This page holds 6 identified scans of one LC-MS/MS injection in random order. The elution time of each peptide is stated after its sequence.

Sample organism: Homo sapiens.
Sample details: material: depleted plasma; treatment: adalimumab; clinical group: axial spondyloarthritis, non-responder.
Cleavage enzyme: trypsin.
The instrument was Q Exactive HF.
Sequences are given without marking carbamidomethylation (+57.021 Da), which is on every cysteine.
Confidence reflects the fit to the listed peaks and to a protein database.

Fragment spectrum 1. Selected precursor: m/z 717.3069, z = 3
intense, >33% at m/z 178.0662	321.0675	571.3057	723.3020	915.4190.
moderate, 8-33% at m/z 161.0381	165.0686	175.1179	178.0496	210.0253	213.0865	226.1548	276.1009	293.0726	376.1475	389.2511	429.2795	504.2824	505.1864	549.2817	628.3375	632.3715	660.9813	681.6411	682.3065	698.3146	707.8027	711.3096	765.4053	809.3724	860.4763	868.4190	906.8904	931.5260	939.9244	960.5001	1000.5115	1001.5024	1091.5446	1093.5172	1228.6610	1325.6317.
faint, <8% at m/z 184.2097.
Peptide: CCPDYESFCAEVKDNKK
Conf.: near certain, 99%
Alternative assignments: none
What each peak is:
  915.4190 y15 2+
  321.0675 b2
  504.2824 y4
  1091.5446 y9
  293.0726 a2
  632.3715 y5
  931.5260 y8
  389.2511 y3
  860.4763 y7
  376.1475 int(PDY)
  1325.6317 y11
  809.3724 y13 2+
  711.3096 parent-H2O 3+
Recorded at 36.0 min

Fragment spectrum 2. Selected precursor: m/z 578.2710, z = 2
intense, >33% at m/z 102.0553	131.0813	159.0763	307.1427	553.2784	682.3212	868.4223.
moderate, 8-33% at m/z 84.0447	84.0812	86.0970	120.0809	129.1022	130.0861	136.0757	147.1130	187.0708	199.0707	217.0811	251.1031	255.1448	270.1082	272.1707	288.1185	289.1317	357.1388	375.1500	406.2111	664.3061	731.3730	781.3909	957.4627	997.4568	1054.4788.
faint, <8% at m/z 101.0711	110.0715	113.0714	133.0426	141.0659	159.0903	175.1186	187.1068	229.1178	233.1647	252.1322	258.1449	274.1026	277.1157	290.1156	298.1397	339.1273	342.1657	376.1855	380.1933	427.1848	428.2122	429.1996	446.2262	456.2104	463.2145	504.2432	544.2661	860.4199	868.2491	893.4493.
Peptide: TGESVEFVCK
Conf.: near certain, 99%
Alternative assignments: none
What each peak is:
  159.0763 b2
  307.1427 y2
  868.4223 y7
  682.3212 y5
  102.0553 immonium E
  553.2784 y4
  131.0813 a2
  406.2111 y3
  288.1185 b3
  781.3909 y6
  147.1130 y1
  187.0708 int(GE)
  129.1022 y1-H2O
  84.0447 immonium E-H2O
  120.0809 immonium F
  1054.4788 y9
  357.1388 b4-H2O
  664.3061 y5-H2O
  997.4568 y8
  130.0861 y1-NH3
  289.1317 y2-H2O
  270.1082 b3-H2O
  217.0811 int(ES)
  375.1500 b4
  199.0707 int(ES-H2O)
  84.0812 immonium K-NH3
  133.0426 immonium C(cam)
  187.1068 int(SV)
  463.2145 int(SVEF)
  376.1855 int(VEF)
  456.2104 b5-H2O
  141.0659 b2-H2O
  290.1156 y2-NH3
  229.1178 int(VE)
  274.1026 int(GES)
  277.1157 int(EF)
Recorded at 36.2 min

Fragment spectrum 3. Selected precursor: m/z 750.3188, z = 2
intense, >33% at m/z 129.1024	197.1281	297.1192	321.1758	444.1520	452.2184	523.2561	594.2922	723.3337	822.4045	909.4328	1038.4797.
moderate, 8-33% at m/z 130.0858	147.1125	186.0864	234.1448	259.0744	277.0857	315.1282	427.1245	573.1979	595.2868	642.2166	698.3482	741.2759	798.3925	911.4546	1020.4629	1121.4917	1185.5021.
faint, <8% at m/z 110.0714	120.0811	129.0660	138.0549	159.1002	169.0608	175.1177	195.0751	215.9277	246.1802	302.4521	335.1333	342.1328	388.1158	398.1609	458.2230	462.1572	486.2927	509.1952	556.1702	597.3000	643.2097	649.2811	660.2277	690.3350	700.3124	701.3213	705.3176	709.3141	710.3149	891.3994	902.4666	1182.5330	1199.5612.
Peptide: EGQM[+15.9949]ESVEAAMSSK
Conf.: near certain, 99%
Alternative assignments: none
What each peak is:
  909.4328 y9
  297.1192 b3-H2O
  723.3337 y7
  321.1758 y3
  444.1520 b4-H2O
  1038.4797 y10
  822.4045 y8
  129.1024 y1-H2O
  594.2922 y6
  452.2184 y4
  523.2561 y5
  277.0857 int(M[+15.9949]E)
  1185.5021 y11
  234.1448 y2
  573.1979 b5-H2O
  315.1282 b3
  186.0864 int(GQ)
  147.1125 y1
  259.0744 int(M[+15.9949]E-H2O)
  130.0858 y1-NH3
  1020.4629 y10-H2O
  660.2277 b6-H2O
  462.1572 b4
  705.3176 y7-H2O
  169.0608 b2-H2O
Recorded at 31.9 min

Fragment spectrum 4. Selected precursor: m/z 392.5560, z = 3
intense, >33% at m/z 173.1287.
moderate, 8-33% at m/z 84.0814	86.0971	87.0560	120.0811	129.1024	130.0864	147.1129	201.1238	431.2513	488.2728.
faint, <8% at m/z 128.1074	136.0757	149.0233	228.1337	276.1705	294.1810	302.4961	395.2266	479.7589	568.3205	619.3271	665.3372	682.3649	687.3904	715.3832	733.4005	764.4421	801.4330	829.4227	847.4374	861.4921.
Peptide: SLNPNRVTFK
Conf.: near certain, 99%
Alternative assignments: none
What each peak is:
  173.1287 a2
  86.0971 immonium L/I
  147.1129 y1
  431.2513 y7 2+
  129.1024 y1-H2O
  201.1238 b2
  488.2728 y8 2+
  130.0864 y1-NH3
  87.0560 immonium N
  120.0811 immonium F
  84.0814 immonium K-NH3
  294.1810 y2
  682.3649 b6
  479.7589 y8-NH3 2+
  861.4921 y7
  764.4421 y6
  568.3205 int(PNRVT)
  228.1337 int(LN)
  665.3372 b6-NH3
  276.1705 y2-H2O
  395.2266 y3
Recorded at 26.7 min

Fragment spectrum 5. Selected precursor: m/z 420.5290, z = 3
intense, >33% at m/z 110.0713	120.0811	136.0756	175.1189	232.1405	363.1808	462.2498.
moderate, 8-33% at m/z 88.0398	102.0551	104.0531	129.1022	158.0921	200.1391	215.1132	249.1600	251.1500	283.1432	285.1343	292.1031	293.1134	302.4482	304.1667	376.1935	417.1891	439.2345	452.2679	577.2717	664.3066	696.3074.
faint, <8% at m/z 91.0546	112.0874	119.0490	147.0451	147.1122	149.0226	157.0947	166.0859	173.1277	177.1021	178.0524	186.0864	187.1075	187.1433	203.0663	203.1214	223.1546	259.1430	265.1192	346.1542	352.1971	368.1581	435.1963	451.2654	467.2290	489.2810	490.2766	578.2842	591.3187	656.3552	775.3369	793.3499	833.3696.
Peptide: VGFYESDVMGR
Conf.: near certain, 99%
Alternative assignments: none
What each peak is:
  363.1808 y3
  136.0756 immonium Y
  120.0811 immonium F
  175.1189 y1
  232.1405 y2
  462.2498 y4
  304.1667 b3
  577.2717 y5
  104.0531 immonium M
  664.3066 y6
  102.0551 immonium E
  88.0398 immonium D
  439.2345 a4
  158.0921 y1-NH3
  293.1134 int(YE)
  215.1132 y2-NH3
  129.1022 a2
  203.0663 int(SD)
  467.2290 b4
  346.1542 y3-NH3
  112.0874 immonium R-NH3
  157.0947 b2
  368.1581 int(GFY)
  775.3369 y7-H2O
  793.3499 y7
  265.1192 int(YE-CO)
Recorded at 54.8 min

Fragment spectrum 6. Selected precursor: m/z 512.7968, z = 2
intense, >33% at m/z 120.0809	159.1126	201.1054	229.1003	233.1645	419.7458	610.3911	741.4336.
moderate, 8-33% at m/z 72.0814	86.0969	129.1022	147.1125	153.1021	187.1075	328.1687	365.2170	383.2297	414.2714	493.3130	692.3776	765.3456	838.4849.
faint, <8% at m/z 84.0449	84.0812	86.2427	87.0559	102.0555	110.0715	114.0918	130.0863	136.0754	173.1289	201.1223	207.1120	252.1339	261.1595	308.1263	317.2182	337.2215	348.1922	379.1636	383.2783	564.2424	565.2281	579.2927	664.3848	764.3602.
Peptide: SVPMVPPGIK
Conf.: near certain, 99%
Alternative assignments: none
What each peak is:
  229.1003 int(PM)
  159.1126 a2
  610.3911 y6
  201.1054 int(PM-CO)
  419.7458 y8 2+
  741.4336 y7
  328.1687 int(VPM)
  86.0969 immonium L/I
  838.4849 y8
  187.1075 b2
  147.1125 y1
  129.1022 y1-H2O
  414.2714 y4
  72.0814 immonium V
  365.2170 int(PPGI)
  130.0863 y1-NH3
  84.0812 immonium K-NH3
  579.2927 int(PMVPPG)
  317.2182 y3
  252.1339 int(PPG)
Recorded at 49.2 min